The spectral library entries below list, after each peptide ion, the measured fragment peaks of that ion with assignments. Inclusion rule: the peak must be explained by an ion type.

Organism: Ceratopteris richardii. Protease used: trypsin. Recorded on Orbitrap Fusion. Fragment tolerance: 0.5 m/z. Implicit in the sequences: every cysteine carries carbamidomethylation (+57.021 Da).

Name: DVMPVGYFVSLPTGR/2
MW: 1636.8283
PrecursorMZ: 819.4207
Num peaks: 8
430.4 63 y4
431.2 14 y4 isotope
646.8 100 y12^2
712.4 28 y13^2 or y7-NH3
762.0 23 y14^2
876.5 30 y8
1190.6 16 b11-H2O
1208.5 36 b11
Confidence in the match: very strong

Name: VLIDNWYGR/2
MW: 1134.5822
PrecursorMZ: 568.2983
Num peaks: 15
185.2 18 a2
213.1 29 b2
232.2 7 y2
395.2 24 y3
396.2 6 y3 isotope
441.1 8 b4
462.4 35 y7^2
581.3 8 y4
695.4 15 y5
724.2 8 b6-NH3
741.4 7 b6
810.3 31 y6
811.3 17 y6 isotope
887.4 6 b7-NH3
923.4 100 y7
Confidence in the match: very strong